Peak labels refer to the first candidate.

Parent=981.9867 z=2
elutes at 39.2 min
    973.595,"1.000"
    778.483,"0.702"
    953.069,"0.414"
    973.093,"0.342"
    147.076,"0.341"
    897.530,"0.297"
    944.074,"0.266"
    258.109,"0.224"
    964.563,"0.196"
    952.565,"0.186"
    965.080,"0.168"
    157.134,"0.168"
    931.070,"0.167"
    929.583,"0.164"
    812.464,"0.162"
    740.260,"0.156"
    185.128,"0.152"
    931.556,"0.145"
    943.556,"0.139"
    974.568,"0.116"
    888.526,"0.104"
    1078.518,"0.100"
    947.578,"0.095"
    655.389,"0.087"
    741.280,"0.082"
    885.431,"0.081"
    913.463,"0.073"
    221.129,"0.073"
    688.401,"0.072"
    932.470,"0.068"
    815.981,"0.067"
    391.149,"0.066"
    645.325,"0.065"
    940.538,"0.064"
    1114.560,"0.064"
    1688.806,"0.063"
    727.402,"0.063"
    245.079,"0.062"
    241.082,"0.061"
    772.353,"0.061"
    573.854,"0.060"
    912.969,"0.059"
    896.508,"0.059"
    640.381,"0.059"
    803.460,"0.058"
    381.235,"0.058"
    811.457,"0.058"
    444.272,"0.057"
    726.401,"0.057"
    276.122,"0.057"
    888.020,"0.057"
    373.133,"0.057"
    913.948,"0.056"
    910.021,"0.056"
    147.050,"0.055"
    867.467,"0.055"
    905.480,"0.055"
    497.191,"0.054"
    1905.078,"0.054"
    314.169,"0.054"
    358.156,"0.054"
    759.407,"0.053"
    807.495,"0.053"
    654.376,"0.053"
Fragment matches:
m/z 147.076: y1
m/z 276.122: y2
m/z 391.149: y3
m/z 185.128: b2
m/z 314.169: b3
m/z 772.353: b8
m/z 885.431: b9
m/z 1114.560: b11
m/z 258.109: y2-H2O
m/z 373.133: y3-H2O
m/z 157.134: a2
What it could be:
  AIESQDAGIKTITMLDEQ: 0.90
Theoretical neutral mass: 1961.9616 Da
Precursor mass error: -1.4 ppm
Share of listed intensity explained: 16%
Cleavages seen: 8 of 17
Source protein: Synaptosomal-associated protein 23 (SNAP23, O00161)
Neutral mass: 1961.959 Da
Stretches of unproven order: A1-I2, S4-G8, K10-T11, I12-L15

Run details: The analysed material came from Homo sapiens. Measurement was carried out with no protease digestion. Tandem mass spectra were obtained on Q Exactive HF.